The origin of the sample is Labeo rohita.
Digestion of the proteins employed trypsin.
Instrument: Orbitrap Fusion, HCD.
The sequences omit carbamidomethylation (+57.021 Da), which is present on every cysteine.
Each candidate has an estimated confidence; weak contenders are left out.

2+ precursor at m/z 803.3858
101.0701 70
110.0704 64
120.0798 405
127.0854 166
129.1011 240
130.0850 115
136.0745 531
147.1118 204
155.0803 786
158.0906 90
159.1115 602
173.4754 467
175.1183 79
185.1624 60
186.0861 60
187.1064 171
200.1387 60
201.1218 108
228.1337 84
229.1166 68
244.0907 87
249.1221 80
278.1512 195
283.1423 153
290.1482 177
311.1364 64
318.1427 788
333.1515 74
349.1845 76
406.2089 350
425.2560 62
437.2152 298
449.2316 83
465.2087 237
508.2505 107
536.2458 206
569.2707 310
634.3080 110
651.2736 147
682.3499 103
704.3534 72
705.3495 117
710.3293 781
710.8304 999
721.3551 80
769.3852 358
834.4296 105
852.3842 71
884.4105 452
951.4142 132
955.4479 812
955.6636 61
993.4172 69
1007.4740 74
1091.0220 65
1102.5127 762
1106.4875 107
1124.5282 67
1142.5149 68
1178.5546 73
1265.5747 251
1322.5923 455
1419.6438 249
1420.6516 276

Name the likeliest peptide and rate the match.
SVPGYFADSLYGAMK - very strong, 99%

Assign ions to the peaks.
- 710.8304: y13²⁺ M+1
- 955.4479: y9
- 318.1427: int(PGY)
- 155.0803: int(PG)
- 710.3293: y13²⁺
- 1102.5127: y10
- 159.1115: a2
- 136.0745: Imm-Y
- 1322.5923: y12
- 884.4105: y8
- 120.0798: Imm-F
- 769.3852: y7
- 406.2089: y4
- 569.2707: y5
- 1420.6516: y13 M+1
- 1265.5747: y11
- 1419.6438: y13
- 129.1011: y1-H2O
- 465.2087: int(PGYF)
- 536.2458: int(PGYFA)
- 147.1118: y1
- 278.1512: y2
- 187.1064: b2
- 127.0854: int(PG-CO)
- 283.1423: int(YF-CO)
- 651.2736: int(PGYFAD)
- 130.0850: y1-NH3
- 201.1218: int(SL)
- 682.3499: y6
- 349.1845: y3
- 311.1364: int(YF)

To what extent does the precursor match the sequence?
Computed m/z 803.3845, giving +1.6 ppm error.